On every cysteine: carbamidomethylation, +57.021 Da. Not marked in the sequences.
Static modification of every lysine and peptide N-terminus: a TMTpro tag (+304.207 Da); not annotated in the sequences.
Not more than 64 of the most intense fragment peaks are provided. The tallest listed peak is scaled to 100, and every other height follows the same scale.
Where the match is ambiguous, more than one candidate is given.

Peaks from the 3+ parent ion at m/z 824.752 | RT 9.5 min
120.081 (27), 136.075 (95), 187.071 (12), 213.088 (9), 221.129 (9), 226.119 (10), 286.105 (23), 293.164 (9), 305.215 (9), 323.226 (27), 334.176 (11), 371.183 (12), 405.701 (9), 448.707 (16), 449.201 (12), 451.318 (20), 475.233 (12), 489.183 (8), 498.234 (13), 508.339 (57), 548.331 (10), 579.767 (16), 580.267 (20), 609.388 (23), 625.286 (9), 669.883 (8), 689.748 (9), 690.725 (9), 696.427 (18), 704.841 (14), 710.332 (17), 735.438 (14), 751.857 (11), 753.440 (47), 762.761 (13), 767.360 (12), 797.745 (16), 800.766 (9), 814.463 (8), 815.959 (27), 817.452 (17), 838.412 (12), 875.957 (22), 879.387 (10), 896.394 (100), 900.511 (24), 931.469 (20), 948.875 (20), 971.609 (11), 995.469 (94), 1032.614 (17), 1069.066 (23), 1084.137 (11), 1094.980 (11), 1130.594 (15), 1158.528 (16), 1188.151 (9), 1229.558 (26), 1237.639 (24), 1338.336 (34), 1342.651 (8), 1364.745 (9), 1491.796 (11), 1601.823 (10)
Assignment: M(ox)EEGEVYAIETFGSTGK
P(correct): 99%
Modifications: oxidation on M1 | Formula: C96[13C]14H172N20[15N]4O37S | Monoisotopic mass: 2471.2387 Da | Matched intensity: 54% | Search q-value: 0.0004 | Protein match: Methionine aminopeptidase 2 (METAP2, P50579) | Position in protein: 355-371 | Observed mass: 2471.234 Da | Order not fixed by the main ion series: M1-E3, E10-T11
Annotated peaks: 120.081 is imm. F, 136.075 is imm. Y, 187.071 is internal-EG, 305.215 is tag ion, 334.176 is internal-VYA, 449.201 is internal-GEVY, 451.318 is y1+, 508.339 is y2+, 609.388 is y3+, 696.427 is y4+, 710.332 is b3+, 735.438 is y5-H2O+, 753.440 is y5+, 767.360 is b4+, 896.394 is b5+, 900.511 is y6+, 931.469 is b6-CH4SO+, 995.469 is b6+, 1130.594 is y8+, 1158.528 is b7+, 1229.558 is b8+, 1342.651 is b9+

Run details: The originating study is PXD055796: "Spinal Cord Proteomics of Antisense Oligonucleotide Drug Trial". Species of origin: Homo sapiens. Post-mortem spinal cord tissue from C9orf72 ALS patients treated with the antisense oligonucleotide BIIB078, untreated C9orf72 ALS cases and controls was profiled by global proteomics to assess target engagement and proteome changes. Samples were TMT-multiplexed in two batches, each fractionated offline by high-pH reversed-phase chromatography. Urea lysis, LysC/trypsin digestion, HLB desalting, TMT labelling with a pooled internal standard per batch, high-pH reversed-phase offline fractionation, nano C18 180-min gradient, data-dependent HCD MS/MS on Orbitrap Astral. Experimental condition: run type: fraction series; material: spinal cord tissue; extract: high-pH reversed-phase peptide fraction; fraction: 57. Proteolytic enzyme: trypsin. Note that the data were acquired on Orbitrap Astral with HCD fragmentation.